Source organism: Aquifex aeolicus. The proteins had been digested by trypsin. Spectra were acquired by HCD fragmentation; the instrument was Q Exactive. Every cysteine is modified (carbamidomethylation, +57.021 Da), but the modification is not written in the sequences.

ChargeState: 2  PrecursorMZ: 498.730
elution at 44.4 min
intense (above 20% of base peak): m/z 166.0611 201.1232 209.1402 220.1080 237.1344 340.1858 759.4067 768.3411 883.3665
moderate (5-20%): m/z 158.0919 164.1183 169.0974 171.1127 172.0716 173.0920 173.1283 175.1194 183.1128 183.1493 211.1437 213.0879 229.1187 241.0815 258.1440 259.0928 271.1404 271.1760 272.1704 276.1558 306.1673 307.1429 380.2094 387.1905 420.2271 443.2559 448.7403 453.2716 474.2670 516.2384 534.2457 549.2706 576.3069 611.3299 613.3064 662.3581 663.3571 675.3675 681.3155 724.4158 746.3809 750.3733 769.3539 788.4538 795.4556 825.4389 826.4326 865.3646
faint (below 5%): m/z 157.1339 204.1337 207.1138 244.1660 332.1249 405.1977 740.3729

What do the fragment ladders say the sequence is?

Precursor at m/z 498.730 and 2+, hence neutral mass 995.445 Da.

Stepping through the y ions from the C-terminus, beginning from water plus a proton (19.018):
y2 276.1558: +257.1380 = tentatively E + K, or R + T, order unknown
y3 405.1977: +129.0419 = E
y4 534.2457: +129.0480 = E
y5 681.3155: +147.0698 = F
y6 768.3411: +87.0256 = S
y7 883.3665: +115.0254 = D
From the final y ion to the full peptide (MH+): 113.09 = L/I

These steps get as far as LDSFEE[gap 257.1380], leaving the gaps open. L stands for leucine or isoleucine, which have the same mass.

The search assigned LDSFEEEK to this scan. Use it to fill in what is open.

EK weighs 257.138, for the gap of 257.1380.
Its calculated mass is 995.445 Da, and the precursor gives 995.445.

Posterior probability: 99%
Matched peaks: 276.1558 = y2 | 405.1977 = y3 | 534.2457 = y4 | 681.3155 = y5 | 768.3411 = y6 | 883.3665 = y7 | 229.1187 = b2 | 258.1440 = y2-H2O | 387.1905 = y3-H2O | 516.2384 = y4-H2O | 865.3646 = y7-H2O | 201.1232 = a2
Likely interfering peptide: VHPIELCK/2 at m/z 498.27, with 237.1344 = b2 | 307.1429 = y2 | 420.2271 = y3 | 549.2706 = y4 | 662.3581 = y5 | 759.4067 = y6